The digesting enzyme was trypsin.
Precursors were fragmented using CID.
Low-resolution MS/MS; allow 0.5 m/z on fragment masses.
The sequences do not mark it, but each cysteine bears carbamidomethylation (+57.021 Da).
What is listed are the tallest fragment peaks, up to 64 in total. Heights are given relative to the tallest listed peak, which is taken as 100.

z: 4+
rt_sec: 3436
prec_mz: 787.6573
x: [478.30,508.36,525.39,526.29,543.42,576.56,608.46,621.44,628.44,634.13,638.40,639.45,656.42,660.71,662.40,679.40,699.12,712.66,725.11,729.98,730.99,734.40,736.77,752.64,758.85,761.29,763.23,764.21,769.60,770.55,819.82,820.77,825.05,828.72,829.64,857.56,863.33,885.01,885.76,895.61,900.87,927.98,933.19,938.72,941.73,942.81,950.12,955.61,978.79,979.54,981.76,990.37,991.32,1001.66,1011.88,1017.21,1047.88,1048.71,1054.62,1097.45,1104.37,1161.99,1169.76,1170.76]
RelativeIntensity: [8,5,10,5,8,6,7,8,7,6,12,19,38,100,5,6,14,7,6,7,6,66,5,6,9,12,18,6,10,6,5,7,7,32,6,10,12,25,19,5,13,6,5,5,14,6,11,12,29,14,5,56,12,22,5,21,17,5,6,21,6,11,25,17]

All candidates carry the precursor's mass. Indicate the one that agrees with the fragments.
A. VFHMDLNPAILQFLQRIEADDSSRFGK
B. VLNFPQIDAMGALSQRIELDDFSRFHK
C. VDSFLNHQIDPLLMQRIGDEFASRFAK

Answer C: VDSFLNHQIDPLLMQRIGDEFASRFAK.

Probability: 0.99
Explained peaks: y5+ 608.46 | y17+++ 660.71 | y6+ 679.40 | y18+++ or y12++ 699.12 | y13++ 763.23 | y14++ 828.72 | y15++ 885.01 | y23+++ 900.87 | y16++ or b8+ 941.73 | y8+ 955.61 | y25+++ 978.79 | y17++ 990.37 | b26+++ 1001.66 | y26+++ 1017.21 | y18++ 1047.88 | b9+ 1054.62 | b19++ 1097.45 | y19++ 1104.37 | b20++ 1161.99 | b10+ 1169.76 | b10+ M+1 1170.76